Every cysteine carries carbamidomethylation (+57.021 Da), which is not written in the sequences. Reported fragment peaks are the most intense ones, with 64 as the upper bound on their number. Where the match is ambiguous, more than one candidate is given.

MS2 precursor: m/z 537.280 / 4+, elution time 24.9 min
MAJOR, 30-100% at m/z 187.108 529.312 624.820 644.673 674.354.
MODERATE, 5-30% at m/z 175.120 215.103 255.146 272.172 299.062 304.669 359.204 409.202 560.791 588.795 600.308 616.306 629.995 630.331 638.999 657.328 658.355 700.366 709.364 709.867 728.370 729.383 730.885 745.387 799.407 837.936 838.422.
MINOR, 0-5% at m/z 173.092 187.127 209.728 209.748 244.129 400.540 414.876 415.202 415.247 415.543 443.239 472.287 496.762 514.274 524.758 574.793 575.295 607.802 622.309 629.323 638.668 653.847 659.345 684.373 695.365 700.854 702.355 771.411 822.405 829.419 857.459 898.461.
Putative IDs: no peptide assigned

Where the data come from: This sample is of Homo sapiens origin. GST pull-down from cell lysates; proteins reduced, alkylated and trypsin-digested overnight; peptides desalted and analysed by nanoLC-MS/MS on Easy nLC 1000 coupled to Q Exactive HF. Sample conditions: material: cell lysate GST pull-down; extract: GST affinity purification, tryptic peptides. The peptides come from proteins digested with trypsin. The data were collected using HCD fragmentation.